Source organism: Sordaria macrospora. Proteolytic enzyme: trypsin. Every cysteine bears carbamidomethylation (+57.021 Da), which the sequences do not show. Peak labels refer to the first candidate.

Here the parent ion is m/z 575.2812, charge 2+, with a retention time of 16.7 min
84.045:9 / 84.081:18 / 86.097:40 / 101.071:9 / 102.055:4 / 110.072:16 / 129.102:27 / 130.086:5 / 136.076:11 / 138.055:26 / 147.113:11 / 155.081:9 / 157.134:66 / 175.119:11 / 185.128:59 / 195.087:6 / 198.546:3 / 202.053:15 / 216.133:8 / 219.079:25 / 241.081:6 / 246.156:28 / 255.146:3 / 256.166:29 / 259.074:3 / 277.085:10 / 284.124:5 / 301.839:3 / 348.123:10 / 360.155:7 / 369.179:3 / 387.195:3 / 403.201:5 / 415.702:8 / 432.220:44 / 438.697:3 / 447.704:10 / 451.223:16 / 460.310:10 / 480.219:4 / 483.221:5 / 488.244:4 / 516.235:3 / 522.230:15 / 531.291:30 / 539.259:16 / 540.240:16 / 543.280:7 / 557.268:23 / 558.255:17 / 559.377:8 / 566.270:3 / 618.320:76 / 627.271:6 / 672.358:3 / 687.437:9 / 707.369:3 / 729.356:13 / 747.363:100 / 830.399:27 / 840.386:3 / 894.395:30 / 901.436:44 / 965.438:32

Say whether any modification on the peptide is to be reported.
Yes - oxidation on M4.

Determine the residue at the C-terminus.
It is arginine (R).

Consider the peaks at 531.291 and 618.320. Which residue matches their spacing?
Between the peaks lies a gap of 87.029, matching serine (S), for which the residue mass is 87.032.

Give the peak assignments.
747.363	y(7)+
618.320	y(6)+
157.134	a(2)+
185.128	b(2)+
901.436	y(9)-CH4SO+
432.220	y(4)+
86.097	immonium L/I
965.438	y(9)+
894.395	y(8)+
531.291	y(5)+
256.166	b(3)+
246.156	y(2)+
830.399	y(8)-CH4SO+
219.079	int(AM[Oxidation])
451.223	y(9)-CH4SO++
729.356	y(7)-H2O+
175.119	y(1)+
277.085	int(M[Oxidation]E)
348.123	int(AM[Oxidation]E)
447.704	y(8)++
84.045	immonium E-H2O
415.702	y(8)-CH4SO++
543.280	p-CH4SO++
483.221	y(9)++
403.201	b(4)+
102.055	immonium E
438.697	y(8)-H2O++
259.074	int(M[Oxidation]E-H2O)

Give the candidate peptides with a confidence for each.
ALAM[Oxidation]ESVGEAR (99%)

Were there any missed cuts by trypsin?
No, none.